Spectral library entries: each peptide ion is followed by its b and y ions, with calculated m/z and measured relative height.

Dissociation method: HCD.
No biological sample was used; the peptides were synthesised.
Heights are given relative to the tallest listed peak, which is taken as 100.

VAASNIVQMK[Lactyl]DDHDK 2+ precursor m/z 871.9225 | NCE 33
147.11(4) (y1)
171.11(35) (b2)
242.15(17) (b3)
262.14(7) (y2)
329.18(5) (b4)
399.20(30) (y3)
443.22(14) (b5)
514.23(13) (y4)
544.74(2) (y8 2+)
556.31(18) (b6)
594.27(4) (y9 2+)
629.25(17) (y5)
650.81(2) (y10 2+)
655.38(3) (b7)
707.84(2) (y11 2+)
751.35(4) (y12 2+)
783.44(2) (b8)
786.87(3) (y13 2+)
822.39(2) (y14 2+)
829.37(28) (y6)
914.48(1) (b9)
960.41(44) (y7)
1088.47(41) (y8)
1187.54(100) (y9)
1300.62(24) (y10)
1414.66(16) (y11)
1501.70(12) (y12)
1572.73(7) (y13)

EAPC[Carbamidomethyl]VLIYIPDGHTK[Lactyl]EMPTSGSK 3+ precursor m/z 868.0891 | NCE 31
147.11(7) (y1)
201.09(10) (b2)
234.14(5) (y2)
291.17(5) (y3)
298.14(3) (b3)
378.20(7) (y4)
479.25(1) (y5)
569.28(2) (y10 2+)
576.30(20) (y6)
637.81(2) (y11 2+)
666.32(18) (y12 2+)
707.34(10) (y7)
723.83(2) (y13 2+)
772.36(100) (y14 2+)
783.88(1) (b14 2+)
828.90(24) (y15 2+)
836.38(6) (y8)
883.94(1) (b15 2+)
910.43(24) (y16 2+)
966.97(17) (y17 2+)
1023.51(17) (y18 2+)
1036.50(6) (y9)
1073.05(6) (y19 2+)
1137.55(10) (y10)
1228.58(1) (b22 2+)
1271.63(1) (b11)
1274.60(2) (y11)
1331.63(5) (y12)
1446.65(2) (y13)
1543.71(30) (y14)
1566.76(1) (b14)
1656.79(2) (y15)
1819.85(1) (y16)
1895.92(1) (b16)
1932.94(1) (y17)

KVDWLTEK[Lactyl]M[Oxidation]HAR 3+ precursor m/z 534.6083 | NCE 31
175.12(100) (y1)
192.11(18) (y3 2+)
228.17(21) (b2)
246.16(80) (y2)
265.63(11) (y4 2+)
343.20(43) (b3)
365.69(29) (y5 2+)
383.21(70) (y3)
430.21(14) (y6 2+)
436.73(3) (b7 2+)
480.73(40) (y7 2+)
529.28(74) (b4)
537.27(48) (y8 2+)
630.31(42) (y9 2+)
642.36(40) (b5)
714.35(1) (b11 2+)
730.37(62) (y5)
737.36(31) (y11 2+)
743.41(15) (b6)
859.41(33) (y6)
872.45(24) (b7)
960.46(74) (y7)
1072.57(6) (b8)
1073.54(25) (y8)
1219.60(1) (b9)
1259.62(1) (y9)
1374.65(2) (y10)

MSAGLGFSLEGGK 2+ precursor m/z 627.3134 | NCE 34
147.11(30) (y1)
204.13(6) (y2)
219.08(19) (b2)
261.16(31) (y3)
290.12(4) (b3)
347.14(14) (b4)
390.20(21) (y4)
503.28(19) (y5)
590.31(38) (y6)
737.38(24) (y7)
794.40(100) (y8)
907.49(21) (y9)
964.51(43) (y10)
1035.55(37) (y11)
1122.58(27) (y12)

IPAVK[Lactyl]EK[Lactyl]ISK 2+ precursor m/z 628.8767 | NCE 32
147.11(11) (y1)
211.14(10) (b2)
234.14(13) (y2)
282.18(8) (b3)
347.23(4) (y3)
381.25(1) (b4)
438.76(1) (y6 2+)
455.77(1) (b7 2+)
488.29(5) (y7 2+)
523.81(1) (y8 2+)
547.34(3) (y4)
572.33(100) (y9 2+)
581.37(2) (b5)
676.39(8) (y5)
710.41(1) (b6)
876.50(13) (y6)
910.52(4) (b7)
975.57(13) (y7)
1023.61(1) (b8)
1046.61(19) (y8)
1143.66(11) (y9)

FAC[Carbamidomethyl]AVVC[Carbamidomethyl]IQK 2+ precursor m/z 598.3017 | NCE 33
147.11(23) (y1)
219.11(42) (b2)
275.17(30) (y2)
379.14(45) (b3)
388.26(28) (y3)
450.18(13) (b4)
489.25(10) (y8 2+)
548.29(75) (y4)
549.25(4) (b5)
647.35(100) (y5)
746.42(93) (y6)
817.46(89) (y7)
977.49(68) (y8)
1048.53(17) (y9)

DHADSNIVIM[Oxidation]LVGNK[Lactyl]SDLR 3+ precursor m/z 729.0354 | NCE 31
127.05(2) (b2 2+)
175.12(33) (y1)
253.09(17) (b2)
288.20(56) (y2)
320.62(1) (b6 2+)
324.13(7) (b3)
403.23(13) (y3)
426.70(29) (b8 2+)
439.16(3) (b4)
480.76(3) (y8 2+)
483.24(46) (b9 2+)
490.26(16) (y4)
556.76(16) (b10 2+)
640.23(21) (b6)
667.36(3) (y11 2+)
690.38(16) (y5)
691.34(1) (b13 2+)
748.36(1) (b14 2+)
753.32(42) (b7)
773.44(2) (y13 2+)
804.42(15) (y6)
830.46(1) (y14 2+)
848.42(1) (b15 2+)
852.38(53) (b8)
861.44(100) (y7)
960.51(48) (y8)
965.47(19) (b9)
1035.54(1) (y18 2+)
1073.59(16) (y9)
1112.50(16) (b10)
1220.63(13) (y10)
1225.59(3) (b11)
1324.66(1) (b12)
1333.71(2) (y11)
1495.72(1) (b14)

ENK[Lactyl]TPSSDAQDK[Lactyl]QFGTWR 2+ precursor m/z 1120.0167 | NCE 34
175.12(52) (y1)
244.09(18) (b2)
361.20(18) (y2)
444.21(100) (b3)
519.27(52) (y4)
666.34(44) (y5)
794.39(21) (y6)
994.51(91) (y7)
1109.54(41) (y8)
1308.63(37) (y10)
1510.69(26) (y12)
1694.78(90) (y14)

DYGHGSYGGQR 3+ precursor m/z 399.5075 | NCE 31
152.09(2) (y2 2+)
175.12(34) (y1)
180.60(9) (y3 2+)
209.11(11) (y4 2+)
237.09(1) (b4 2+)
279.10(5) (b2)
290.65(4) (y5 2+)
303.18(14) (y2)
309.12(3) (b6 2+)
336.12(2) (b3)
360.20(36) (y3)
417.22(100) (y4)
419.16(1) (b8 2+)
431.20(16) (y8 2+)
447.67(1) (b9 2+)
459.71(42) (y9 2+)
473.18(1) (b4)
530.20(6) (b5)
541.24(9) (y10 2+)
580.28(17) (y5)
617.23(13) (b6)
667.32(7) (y6)
724.34(50) (y7)
780.29(2) (b7)
837.32(1) (b8)
861.40(1) (y8)
894.34(1) (b9)
918.42(1) (y9)

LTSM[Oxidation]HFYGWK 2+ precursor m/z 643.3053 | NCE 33
147.11(100) (y1)
215.14(49) (b2)
302.17(13) (b3)
333.19(30) (y2)
390.21(46) (y3)
419.21(40) (y6 2+)
449.21(3) (b4)
492.72(13) (y7 2+)
536.24(46) (y8 2+)
553.28(77) (y4)
586.27(8) (b5)
586.76(55) (y9 2+)
700.35(72) (y5)
733.33(22) (b6)
837.40(93) (y6)
896.40(11) (b7)
953.42(16) (b8)
984.44(14) (y7)
1071.47(51) (y8)
1139.50(5) (b9)
1172.52(18) (y9)

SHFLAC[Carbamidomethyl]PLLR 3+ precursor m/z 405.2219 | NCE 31
175.12(17) (y1)
225.10(18) (b2)
249.67(11) (y4 2+)
278.65(2) (b5 2+)
288.20(11) (y2)
329.69(2) (y5 2+)
358.66(1) (b6 2+)
372.17(27) (b3)
401.29(11) (y3)
407.19(1) (b7 2+)
485.25(21) (b4)
498.34(100) (y4)
556.29(21) (b5)
658.37(3) (y5)
716.32(7) (b6)
729.41(1) (y6)
926.46(1) (b8)

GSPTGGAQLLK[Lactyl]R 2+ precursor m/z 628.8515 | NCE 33
145.06(3) (b2)
175.12(29) (y1)
242.11(2) (b3)
343.16(4) (b4)
375.24(12) (y2)
400.18(2) (b5)
488.32(20) (y3)
508.30(4) (y9 2+)
556.82(57) (y10 2+)
601.40(20) (y4)
729.46(24) (y5)
800.50(12) (y6)
857.52(32) (y7)
914.54(100) (y8)
1015.59(66) (y9)
1112.64(10) (y10)